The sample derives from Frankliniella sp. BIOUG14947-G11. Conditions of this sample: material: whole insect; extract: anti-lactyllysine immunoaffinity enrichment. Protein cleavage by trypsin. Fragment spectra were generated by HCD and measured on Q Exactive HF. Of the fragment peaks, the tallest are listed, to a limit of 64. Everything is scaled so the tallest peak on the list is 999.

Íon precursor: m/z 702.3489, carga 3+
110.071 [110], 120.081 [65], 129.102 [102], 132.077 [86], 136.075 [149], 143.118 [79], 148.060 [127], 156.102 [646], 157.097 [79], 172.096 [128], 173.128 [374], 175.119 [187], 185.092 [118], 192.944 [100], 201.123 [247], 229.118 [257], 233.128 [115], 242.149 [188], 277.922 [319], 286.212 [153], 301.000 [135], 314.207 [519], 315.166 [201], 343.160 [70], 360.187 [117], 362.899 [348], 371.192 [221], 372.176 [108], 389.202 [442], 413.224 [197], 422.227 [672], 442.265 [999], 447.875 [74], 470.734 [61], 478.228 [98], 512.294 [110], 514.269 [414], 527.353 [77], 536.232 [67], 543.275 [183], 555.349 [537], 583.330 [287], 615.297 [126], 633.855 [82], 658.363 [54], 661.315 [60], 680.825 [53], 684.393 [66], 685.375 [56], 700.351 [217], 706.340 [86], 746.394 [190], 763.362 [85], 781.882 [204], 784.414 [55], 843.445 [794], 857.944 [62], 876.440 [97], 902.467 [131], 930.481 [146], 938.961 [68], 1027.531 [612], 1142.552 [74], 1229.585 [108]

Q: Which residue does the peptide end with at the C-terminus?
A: Arginine, R.

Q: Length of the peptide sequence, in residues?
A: It contains 18 residues.

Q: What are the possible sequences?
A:
1) VENK[+72.0211]YGISDPSPYAVTHR | 90%

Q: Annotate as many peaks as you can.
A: {"y_1": 175.119, "y_3": 413.224, "y_4": 512.294, "y_5": 583.330, "y_6": 746.394, "y_7": 843.445, "y_7++": 422.227, "y_8": 930.481, "y_9": 1027.531, "y_9++": 514.269, "y_10": 1142.552, "y_11": 1229.585, "y_11++": 615.297, "y_13++": 700.351, "y_14++": 781.882, "y_16++": 938.961, "b_2": 229.118, "b_3": 343.160, "b_4": 543.275, "b_5": 706.340, "b_6": 763.362, "b_7": 876.440, "a_2": 201.123, "a_3": 315.166, "internal-PS-CO": 157.097, "internal-PS": 185.092, "internal-NK[+72.0211]Y": 478.228, "immonium H": 110.071, "immonium Y": 136.075}

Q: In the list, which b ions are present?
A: b2, b3, b4, b5, b6 and b7.

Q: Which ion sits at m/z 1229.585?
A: The m/z 1229.585 peak is y_11, meaning the last 11 residues (SDPSPYAVTHR), charge 1+.